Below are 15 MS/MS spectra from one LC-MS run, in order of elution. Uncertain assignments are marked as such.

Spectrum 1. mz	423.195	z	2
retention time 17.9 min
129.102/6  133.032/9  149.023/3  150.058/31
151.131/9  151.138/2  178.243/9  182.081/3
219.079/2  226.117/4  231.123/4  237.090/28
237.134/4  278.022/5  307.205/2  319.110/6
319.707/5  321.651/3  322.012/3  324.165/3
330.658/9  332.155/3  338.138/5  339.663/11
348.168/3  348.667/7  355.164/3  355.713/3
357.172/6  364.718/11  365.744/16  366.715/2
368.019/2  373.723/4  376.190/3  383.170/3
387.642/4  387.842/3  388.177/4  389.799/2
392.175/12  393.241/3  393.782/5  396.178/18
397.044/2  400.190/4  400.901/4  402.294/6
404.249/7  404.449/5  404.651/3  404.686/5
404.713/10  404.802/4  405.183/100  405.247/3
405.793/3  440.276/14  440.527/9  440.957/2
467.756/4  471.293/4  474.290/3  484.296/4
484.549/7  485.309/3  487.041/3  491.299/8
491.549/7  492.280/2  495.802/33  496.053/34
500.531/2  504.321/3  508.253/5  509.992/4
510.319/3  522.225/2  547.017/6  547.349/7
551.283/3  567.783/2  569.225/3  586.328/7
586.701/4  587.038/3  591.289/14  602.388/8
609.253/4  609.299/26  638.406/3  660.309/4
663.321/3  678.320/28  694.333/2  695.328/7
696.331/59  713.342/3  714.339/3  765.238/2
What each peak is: 150.06 y1 +M | 237.09 y2 +S | 338.14 y3 +T | 522.23 y5 +PS | 609.25 y6 +S | 237.13 b2 +VH | 324.17 b3 +S | 508.25 b5 +PS | 609.30 b6 +T | 696.33 b7 +S | 348.67 b7^2+ | 219.08 y2-H2O | 591.29 b6-H2O | 678.32 b7-H2O | 339.66 b7-H2O^2+
Candidate peptides:
1. VHSPSTSM (99%)

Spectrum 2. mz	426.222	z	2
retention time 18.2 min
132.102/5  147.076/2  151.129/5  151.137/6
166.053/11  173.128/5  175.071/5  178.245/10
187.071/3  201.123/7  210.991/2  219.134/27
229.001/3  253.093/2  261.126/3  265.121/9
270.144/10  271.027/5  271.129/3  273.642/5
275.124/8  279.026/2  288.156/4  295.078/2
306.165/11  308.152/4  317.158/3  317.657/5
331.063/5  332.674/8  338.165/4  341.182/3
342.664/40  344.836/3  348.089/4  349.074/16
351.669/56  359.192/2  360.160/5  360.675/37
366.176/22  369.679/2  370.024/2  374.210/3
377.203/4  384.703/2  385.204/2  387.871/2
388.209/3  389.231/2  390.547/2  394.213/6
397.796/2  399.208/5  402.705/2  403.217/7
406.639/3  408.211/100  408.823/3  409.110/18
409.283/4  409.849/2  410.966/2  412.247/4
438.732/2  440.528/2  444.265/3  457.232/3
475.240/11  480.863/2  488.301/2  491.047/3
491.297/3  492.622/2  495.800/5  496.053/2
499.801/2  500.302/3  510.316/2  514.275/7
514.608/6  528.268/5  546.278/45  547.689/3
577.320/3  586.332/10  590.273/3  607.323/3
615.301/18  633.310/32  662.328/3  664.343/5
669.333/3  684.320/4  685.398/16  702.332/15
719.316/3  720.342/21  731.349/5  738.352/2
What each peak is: 132.10 y1 +L | 219.13 y2 +S | 306.17 y3 +S | 377.20 y4 +A | 577.32 y6 +SL | 275.12 b2 +HH | 475.24 b4 +SL | 546.28 b5 +A | 273.64 b5^2+ | 633.31 b6 +S | 317.16 b6^2+ | 720.34 b7 +S | 360.68 b7^2+ | 201.12 y2-H2O | 288.16 y3-H2O | 359.19 y4-H2O | 457.23 b4-H2O | 528.27 b5-H2O | 615.30 b6-H2O | 308.15 b6-H2O^2+ | 702.33 b7-H2O | 351.67 b7-H2O^2+ | 147.08 SS-CO internal | 175.07 SS internal
Candidate peptides:
1. HHSLASSL (99%)

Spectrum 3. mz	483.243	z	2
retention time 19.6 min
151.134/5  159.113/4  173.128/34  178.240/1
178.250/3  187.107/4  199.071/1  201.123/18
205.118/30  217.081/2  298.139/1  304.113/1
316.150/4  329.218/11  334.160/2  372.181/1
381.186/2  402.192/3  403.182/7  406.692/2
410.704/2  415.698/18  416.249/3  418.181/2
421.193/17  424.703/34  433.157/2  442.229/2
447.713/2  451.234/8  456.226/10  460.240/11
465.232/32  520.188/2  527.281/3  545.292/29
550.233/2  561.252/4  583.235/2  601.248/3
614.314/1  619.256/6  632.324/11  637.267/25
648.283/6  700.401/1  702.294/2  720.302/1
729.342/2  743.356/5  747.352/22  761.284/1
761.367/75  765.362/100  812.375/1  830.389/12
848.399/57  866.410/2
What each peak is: 205.12 y2 +SV | 334.16 y3 +E | 421.19 y4 +S | 550.23 y5 +E | 637.27 y6 +S | 765.36 y7 +K | 201.12 b2 +SL | 329.22 b3 +K | 416.25 b4 +S | 545.29 b5 +E | 632.32 b6 +S | 761.37 b7 +E | 381.19 b7^2+ | 848.40 b8 +S | 424.70 b8^2+ | 187.11 y2-H2O | 316.15 y3-H2O | 403.18 y4-H2O | 619.26 y6-H2O | 747.35 y7-H2O | 527.28 b5-H2O | 614.31 b6-H2O | 743.36 b7-H2O | 372.18 b7-H2O^2+ | 830.39 b8-H2O | 415.70 b8-H2O^2+ | 173.13 a2 | 199.07 SE-H2O internal | 217.08 SE internal | 304.11 SES internal | 433.16 SESE internal
Candidate peptides:
1. SLKSESESV (99%)

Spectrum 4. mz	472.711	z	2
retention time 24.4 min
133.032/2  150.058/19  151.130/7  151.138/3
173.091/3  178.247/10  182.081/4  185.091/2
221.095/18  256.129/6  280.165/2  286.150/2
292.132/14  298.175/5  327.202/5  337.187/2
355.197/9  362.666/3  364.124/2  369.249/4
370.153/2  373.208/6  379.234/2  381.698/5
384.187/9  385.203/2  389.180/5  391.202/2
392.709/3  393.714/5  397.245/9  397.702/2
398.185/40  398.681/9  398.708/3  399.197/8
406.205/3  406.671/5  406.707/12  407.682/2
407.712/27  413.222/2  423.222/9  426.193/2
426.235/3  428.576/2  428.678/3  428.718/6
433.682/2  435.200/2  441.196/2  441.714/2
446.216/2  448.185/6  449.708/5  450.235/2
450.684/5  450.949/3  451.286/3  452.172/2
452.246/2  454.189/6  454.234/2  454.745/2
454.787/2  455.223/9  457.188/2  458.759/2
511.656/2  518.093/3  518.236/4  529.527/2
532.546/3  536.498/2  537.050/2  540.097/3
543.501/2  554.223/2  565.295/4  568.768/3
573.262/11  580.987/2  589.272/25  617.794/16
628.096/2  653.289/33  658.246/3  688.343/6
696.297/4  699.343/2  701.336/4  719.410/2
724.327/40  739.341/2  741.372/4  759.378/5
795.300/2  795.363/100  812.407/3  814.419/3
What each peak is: 150.06 y1 +M | 221.10 y2 +A | 292.13 y3 +A | 391.20 y4 +V | 554.22 b5 | 653.29 b6 +V | 724.33 b7 +A | 362.67 b7^2+ | 795.36 b8 +A | 398.19 b8^2+ | 389.18 b8-H2O^2+
Candidate peptides:
1. THEDAVAAM (99%)

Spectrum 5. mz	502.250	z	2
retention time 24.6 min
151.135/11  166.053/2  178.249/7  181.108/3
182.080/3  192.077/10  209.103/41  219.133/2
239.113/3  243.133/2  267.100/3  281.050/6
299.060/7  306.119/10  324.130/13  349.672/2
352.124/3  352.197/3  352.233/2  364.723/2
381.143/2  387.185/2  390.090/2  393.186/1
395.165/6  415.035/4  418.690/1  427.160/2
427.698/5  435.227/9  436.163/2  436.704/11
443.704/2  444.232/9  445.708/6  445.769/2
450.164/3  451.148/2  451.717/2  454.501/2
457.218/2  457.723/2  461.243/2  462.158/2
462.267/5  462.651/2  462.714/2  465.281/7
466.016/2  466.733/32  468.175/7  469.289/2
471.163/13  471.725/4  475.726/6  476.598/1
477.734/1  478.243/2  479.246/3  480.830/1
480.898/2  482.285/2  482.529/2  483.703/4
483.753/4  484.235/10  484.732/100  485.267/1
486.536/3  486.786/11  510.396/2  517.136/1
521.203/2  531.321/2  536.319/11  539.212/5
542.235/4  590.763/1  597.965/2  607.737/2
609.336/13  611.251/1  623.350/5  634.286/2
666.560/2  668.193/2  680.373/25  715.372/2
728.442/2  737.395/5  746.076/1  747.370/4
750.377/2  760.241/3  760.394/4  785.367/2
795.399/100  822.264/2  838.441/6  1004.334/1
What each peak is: 166.05 y1 +M[Oxidation] | 267.10 y2 +T | 381.14 y3 +N | 468.18 y4 +S | 539.21 y5 +A | 239.11 b2 +TH | 352.20 b3 +I | 465.28 b4 +L | 536.32 b5 +A | 623.35 b6 +S | 737.40 b7 +N | 838.44 b8 +T | 450.16 y4-H2O | 451.15 y4-NH3 | 521.20 y5-H2O | 634.29 y6-H2O | 747.37 y7-H2O
Candidate peptides:
1. THILASNTM[Oxidation] (90%)
Looks chimeric with: AHDAFRSSL, 2+, precursor 502.25. Ions: 209.10 b2 | 219.13 y2 | 324.13 b3 | 395.17 b4 | 462.27 y4 | 542.24 b5 | 609.34 y5 | 680.37 y6 | 785.37 b7 | 795.40 y7

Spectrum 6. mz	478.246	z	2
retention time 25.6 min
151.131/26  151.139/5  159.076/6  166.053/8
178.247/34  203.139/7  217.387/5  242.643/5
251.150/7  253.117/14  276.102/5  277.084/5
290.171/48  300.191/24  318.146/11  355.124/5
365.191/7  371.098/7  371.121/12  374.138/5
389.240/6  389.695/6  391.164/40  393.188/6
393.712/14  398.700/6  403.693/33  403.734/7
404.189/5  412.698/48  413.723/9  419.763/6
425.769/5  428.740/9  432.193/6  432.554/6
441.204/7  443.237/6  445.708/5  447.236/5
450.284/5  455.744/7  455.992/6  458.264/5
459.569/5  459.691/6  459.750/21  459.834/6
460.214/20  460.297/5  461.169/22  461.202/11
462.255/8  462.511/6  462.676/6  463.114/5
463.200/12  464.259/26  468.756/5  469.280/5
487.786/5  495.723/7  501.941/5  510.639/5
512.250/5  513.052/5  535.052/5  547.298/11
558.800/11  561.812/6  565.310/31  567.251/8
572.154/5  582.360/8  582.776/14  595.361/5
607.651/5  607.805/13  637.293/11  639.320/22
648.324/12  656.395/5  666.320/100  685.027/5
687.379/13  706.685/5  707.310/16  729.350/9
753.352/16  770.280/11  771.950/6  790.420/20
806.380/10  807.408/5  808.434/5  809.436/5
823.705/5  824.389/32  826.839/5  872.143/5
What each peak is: 203.14 y2 +AL | 290.17 y3 +S | 389.24 y4 +V | 567.25 b5 | 666.32 b6 +V | 753.35 b7 +S | 824.39 b8 +A | 412.70 b8^2+ | 806.38 b8-H2O | 403.69 b8-H2O^2+ | 404.19 b8-NH3^2+
Candidate peptides:
1. THQEAVSAL (90%)

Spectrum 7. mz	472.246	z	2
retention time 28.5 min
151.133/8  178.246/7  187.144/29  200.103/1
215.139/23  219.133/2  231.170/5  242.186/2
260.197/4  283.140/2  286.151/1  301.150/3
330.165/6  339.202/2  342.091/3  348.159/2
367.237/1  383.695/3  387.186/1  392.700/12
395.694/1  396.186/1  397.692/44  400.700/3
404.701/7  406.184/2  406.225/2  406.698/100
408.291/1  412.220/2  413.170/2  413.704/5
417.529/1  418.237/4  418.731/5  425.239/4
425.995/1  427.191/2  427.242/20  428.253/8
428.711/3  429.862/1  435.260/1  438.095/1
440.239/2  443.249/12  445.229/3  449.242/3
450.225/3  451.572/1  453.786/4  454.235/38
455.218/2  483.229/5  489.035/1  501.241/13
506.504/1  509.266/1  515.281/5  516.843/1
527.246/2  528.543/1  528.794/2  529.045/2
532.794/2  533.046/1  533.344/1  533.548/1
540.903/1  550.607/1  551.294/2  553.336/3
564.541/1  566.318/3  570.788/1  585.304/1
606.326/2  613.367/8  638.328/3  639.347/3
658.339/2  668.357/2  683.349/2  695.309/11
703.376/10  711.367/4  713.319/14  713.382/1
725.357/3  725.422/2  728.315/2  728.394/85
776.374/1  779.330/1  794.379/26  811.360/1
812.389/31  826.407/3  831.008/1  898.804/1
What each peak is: 231.17 y2 +VL | 443.25 y4 +PD | 658.34 y7 +AGS | 286.15 b2 +ER | 501.24 b5 +AGS | 713.32 b7 +PD | 812.39 b8 +V | 406.70 b8^2+ | 425.24 y4-H2O | 483.23 b5-H2O | 695.31 b7-H2O | 348.16 b7-H2O^2+ | 794.38 b8-H2O | 397.69 b8-H2O^2+
Candidate peptides:
1. ERAGSPDVL (90%)
2. REQSPDVL (10%)
More than one sequence is compatible with the scan.
Looks chimeric with: KLPPPPPQA, 2+, precursor 472.78. Ions: 242.19 b2 | 412.22 y4 | 533.34 b5 | 606.33 y6 | 703.38 y7

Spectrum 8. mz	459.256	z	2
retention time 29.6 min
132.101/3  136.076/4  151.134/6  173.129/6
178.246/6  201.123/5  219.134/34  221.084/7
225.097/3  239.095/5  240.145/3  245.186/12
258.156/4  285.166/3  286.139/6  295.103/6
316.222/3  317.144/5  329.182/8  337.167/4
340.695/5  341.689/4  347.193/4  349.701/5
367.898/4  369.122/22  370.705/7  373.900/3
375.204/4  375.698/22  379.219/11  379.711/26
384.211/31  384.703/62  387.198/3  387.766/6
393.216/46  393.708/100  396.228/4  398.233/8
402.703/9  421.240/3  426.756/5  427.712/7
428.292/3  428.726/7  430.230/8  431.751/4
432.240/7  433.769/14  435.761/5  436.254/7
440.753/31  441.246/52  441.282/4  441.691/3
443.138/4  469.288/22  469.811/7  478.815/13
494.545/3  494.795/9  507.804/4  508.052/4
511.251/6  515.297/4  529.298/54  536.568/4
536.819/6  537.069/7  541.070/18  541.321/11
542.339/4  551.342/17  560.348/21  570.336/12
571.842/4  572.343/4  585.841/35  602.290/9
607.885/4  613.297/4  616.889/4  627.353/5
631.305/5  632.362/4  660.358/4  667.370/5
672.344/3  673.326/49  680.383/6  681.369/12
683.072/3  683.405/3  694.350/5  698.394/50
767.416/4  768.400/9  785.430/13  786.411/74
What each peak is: 132.10 y1 +L | 245.19 y2 +L | 316.22 y3 +A | 660.36 y7 | 258.16 b2 +TR | 387.20 b3 +E | 602.29 b6 +AGS | 673.33 b7 +A | 337.17 b7^2+ | 786.41 b8 +L | 393.71 b8^2+ | 240.15 b2-H2O | 768.40 b8-H2O | 384.70 b8-H2O^2+ | 329.18 GSAL internal
Candidate peptides:
1. TREAGSALL (90%)
2. RTTNEAIL (5%)
More than one sequence is compatible with the scan.
Looks chimeric with: QRAITGASL, 2+, precursor 458.76. Ions: 219.13 y2 | 285.17 b2 | 347.19 y4 | 469.29 b4 | 570.34 b5 | 627.35 b6 | 632.36 y7 | 698.39 b7 | 785.43 b8

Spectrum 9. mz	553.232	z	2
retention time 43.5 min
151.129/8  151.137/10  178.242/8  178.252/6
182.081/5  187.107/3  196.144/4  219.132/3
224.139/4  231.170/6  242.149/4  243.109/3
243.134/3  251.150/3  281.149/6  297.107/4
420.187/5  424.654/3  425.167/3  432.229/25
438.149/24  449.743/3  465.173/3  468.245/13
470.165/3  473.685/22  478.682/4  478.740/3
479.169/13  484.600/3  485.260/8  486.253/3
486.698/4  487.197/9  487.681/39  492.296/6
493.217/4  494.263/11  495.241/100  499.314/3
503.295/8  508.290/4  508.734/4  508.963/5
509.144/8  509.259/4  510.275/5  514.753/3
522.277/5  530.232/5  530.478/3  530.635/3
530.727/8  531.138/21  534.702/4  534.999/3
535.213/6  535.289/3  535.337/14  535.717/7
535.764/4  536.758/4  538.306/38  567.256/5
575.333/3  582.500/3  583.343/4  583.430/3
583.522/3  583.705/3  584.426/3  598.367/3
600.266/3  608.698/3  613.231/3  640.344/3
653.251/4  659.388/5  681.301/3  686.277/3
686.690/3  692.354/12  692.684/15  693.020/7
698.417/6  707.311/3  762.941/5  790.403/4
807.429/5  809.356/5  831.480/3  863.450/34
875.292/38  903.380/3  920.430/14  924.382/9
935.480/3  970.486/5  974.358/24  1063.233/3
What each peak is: 182.08 y1 +Y | 297.11 y2 +D | 425.17 y3 +Q | 686.28 y5 +FN | 420.19 b4 | 567.26 b5 +F | 681.30 b6 +N | 809.36 b7 +Q | 924.38 b8 +D
Candidate peptides:
1. YAGQFNQDY (90%)

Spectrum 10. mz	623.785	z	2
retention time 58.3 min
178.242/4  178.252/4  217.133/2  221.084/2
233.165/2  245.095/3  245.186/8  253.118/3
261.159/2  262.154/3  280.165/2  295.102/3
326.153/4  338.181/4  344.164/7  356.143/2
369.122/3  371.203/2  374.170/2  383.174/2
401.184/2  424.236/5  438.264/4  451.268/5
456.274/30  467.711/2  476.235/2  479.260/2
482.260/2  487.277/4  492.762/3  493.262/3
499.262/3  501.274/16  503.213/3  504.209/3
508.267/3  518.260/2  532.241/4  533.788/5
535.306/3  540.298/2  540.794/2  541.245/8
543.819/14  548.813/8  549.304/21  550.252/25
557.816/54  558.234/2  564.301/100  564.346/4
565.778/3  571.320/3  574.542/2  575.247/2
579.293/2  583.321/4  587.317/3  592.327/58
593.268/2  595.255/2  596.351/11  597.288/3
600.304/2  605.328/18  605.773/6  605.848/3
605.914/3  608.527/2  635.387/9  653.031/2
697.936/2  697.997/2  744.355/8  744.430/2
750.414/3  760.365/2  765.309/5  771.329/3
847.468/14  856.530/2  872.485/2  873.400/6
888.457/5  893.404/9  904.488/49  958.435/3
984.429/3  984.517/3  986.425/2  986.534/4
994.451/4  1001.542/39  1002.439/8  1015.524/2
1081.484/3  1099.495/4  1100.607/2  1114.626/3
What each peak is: 253.12 y2 +SF | 482.26 y4 +KT | 597.29 y5 +D | 744.36 y6 +F | 873.40 y7 +E | 1002.44 y8 +E | 1099.50 y9 +P | 550.25 y9^2+ | 374.17 b3 +FPE | 503.21 b4 +E | 765.31 b6 +FD | 893.40 b7 +K | 994.45 b8 +T | 1081.48 b9 +S | 541.25 b9^2+ | 984.43 y8-H2O | 532.24 b9-H2O^2+ | 217.13 a2
Candidate peptides:
1. FPEEFDKTSF (90%)
Looks chimeric with: M[Oxidation]PVGPDAILRY, 2+, precursor 624.33. Ions: 245.10 b2 | 338.18 y2 | 344.16 b3 | 401.18 b4 | 451.27 y3 | 564.35 y4 | 635.39 y5 | 750.41 y6 | 847.47 y7 | 904.49 y8 | 1100.61 y10

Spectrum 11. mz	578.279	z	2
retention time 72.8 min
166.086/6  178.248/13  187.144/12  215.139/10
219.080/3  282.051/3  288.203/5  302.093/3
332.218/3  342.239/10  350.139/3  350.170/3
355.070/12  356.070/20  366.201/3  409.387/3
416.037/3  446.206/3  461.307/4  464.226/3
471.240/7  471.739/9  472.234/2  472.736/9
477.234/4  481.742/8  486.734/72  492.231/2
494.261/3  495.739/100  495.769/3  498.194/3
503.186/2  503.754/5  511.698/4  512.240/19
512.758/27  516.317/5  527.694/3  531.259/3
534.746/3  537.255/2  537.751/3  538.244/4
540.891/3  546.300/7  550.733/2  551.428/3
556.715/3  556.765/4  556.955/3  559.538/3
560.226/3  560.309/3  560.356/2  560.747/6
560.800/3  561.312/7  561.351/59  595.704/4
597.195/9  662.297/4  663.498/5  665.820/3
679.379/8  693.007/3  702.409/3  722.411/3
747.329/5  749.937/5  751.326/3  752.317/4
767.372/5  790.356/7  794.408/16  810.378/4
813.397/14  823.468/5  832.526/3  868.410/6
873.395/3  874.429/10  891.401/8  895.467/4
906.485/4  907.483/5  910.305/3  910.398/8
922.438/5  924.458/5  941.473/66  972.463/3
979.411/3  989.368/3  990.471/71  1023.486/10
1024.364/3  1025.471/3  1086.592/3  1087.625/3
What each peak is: 166.09 y1 +F | 366.20 y3 +TV | 494.26 y4 +Q | 531.26 b5 | 662.30 b6 +M | 790.36 b7 +Q | 891.40 b8 +T | 990.47 b9 +V | 477.23 y4-NH3 | 873.40 b8-H2O | 972.46 b9-H2O
Candidate peptides:
1. APFQSMQTVF (90%)
Looks chimeric with: TLFDYEVRL, 2+, precursor 578.31. Ions: 215.14 b2 | 288.20 y2 | 516.32 y4 | 679.38 y5 | 794.41 y6 | 868.41 b7 | 941.47 y7

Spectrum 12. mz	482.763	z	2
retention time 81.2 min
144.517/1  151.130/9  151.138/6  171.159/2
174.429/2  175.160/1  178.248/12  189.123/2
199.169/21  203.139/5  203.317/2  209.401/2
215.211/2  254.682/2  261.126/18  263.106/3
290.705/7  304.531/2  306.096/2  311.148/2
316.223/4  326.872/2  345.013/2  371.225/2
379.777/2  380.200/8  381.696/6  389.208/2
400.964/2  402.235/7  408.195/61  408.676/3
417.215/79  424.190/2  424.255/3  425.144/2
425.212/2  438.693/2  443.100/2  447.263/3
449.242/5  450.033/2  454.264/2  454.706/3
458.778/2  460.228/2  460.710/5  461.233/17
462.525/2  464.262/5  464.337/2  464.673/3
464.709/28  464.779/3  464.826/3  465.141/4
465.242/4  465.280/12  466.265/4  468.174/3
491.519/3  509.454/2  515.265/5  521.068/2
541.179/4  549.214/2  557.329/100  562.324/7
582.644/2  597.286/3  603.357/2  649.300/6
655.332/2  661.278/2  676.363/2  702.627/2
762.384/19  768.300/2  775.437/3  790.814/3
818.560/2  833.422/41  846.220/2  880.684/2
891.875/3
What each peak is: 203.14 y2 +AL | 316.22 y3 +I | 557.33 y6 +PGS | 261.13 b2 +M[Oxidation]L | 408.20 b3 +F | 649.30 b6 +PGS | 762.38 b7 +I | 833.42 b8 +A | 380.20 a3
Candidate peptides:
1. M[Oxidation]LFPGSIAL (99%)

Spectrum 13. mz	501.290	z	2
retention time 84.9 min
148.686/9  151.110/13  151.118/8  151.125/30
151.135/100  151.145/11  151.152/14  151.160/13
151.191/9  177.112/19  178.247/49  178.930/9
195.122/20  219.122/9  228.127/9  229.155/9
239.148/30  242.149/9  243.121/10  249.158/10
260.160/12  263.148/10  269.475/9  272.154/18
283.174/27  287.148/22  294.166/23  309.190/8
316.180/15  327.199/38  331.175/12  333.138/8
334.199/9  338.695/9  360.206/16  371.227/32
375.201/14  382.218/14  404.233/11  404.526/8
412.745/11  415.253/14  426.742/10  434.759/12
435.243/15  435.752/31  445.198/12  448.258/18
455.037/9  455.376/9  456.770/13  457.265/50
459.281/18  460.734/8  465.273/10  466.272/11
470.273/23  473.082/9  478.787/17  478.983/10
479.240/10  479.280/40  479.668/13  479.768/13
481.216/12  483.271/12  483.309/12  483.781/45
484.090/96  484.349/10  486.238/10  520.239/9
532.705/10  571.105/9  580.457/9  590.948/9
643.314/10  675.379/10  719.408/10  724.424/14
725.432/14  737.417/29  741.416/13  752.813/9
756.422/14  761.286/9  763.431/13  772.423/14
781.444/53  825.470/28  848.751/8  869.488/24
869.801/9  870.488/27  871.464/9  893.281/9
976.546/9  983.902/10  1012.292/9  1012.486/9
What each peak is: 360.21 y3 +DLL | 459.28 y4 +V | 719.41 y6 +M[Oxidation]L | 283.17 b3 +GPK | 272.15 b5^2+ +M[Oxidation]L | 870.49 b8 +VDL | 415.25 y7-H2O^2+ | 263.15 b5-H2O^2+ | 426.74 b8-H2O^2+
Candidate peptides:
1. GPKM[Oxidation]LVDLL (30%)
2. something else (70%)

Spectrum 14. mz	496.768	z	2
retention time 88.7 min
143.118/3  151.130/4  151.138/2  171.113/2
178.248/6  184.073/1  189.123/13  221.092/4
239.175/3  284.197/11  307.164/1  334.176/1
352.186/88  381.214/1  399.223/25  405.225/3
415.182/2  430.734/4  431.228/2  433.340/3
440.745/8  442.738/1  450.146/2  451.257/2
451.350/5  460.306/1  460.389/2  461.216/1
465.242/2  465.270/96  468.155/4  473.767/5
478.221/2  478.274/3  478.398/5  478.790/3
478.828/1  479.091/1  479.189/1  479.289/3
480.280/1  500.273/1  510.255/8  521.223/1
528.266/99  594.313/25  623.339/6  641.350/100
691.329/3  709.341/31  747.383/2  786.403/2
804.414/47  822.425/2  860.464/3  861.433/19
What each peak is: 189.12 y2 +GI | 352.19 y3 +Y | 465.27 y4 +I | 594.31 y5 +E | 709.34 y6 +D | 822.43 y7 +I | 171.11 b2 +GL | 284.20 b3 +I | 399.22 b4 +D | 528.27 b5 +E | 641.35 b6 +I | 804.41 b7 +Y | 861.43 b8 +G | 334.18 y3-H2O | 691.33 y6-H2O | 381.21 b4-H2O | 510.26 b5-H2O | 623.34 b6-H2O | 786.40 b7-H2O | 143.12 a2 | 500.27 a5 | 221.09 YG internal | 521.22 DEIY internal
Candidate peptides:
1. GLIDEIYGI (99%)

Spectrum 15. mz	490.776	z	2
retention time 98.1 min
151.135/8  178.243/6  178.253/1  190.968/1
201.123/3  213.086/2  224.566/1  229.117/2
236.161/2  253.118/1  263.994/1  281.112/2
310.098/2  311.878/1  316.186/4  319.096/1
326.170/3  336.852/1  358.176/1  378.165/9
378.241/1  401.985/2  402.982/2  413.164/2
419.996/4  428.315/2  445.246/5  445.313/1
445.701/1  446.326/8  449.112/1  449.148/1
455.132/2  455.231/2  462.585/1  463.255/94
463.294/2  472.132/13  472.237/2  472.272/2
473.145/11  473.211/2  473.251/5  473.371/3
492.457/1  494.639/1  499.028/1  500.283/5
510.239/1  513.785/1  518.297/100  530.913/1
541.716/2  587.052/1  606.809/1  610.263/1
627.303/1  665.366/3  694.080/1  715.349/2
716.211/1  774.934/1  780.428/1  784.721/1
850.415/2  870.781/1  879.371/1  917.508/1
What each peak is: 316.19 y3 +PSL | 463.26 y4 +F | 780.43 y7 +FAV | 201.12 b2 +SL | 518.30 b5 +FAV | 665.37 b6 +F | 445.25 y4-H2O | 500.28 b5-H2O
Candidate peptides:
1. SLFAVFPSL (90%)

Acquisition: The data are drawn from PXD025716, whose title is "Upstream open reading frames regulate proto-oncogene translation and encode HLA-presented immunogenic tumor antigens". Taxonomy: Homo sapiens. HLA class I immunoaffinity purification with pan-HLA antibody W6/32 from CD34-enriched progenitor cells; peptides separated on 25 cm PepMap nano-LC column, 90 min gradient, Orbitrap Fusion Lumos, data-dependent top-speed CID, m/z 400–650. Recorded for this sample: material: CD34-enriched hematopoietic progenitor cells from mobilized blood; clinical group: benign (no hematological malignancy); extract: HLA class I peptides (W6/32 immunoaffinity); method: nano-LC-MS/MS, Orbitrap Fusion Lumos, CID, positive. Peptides analyzed as is, no protease digest. The experiment used CID for fragmentation.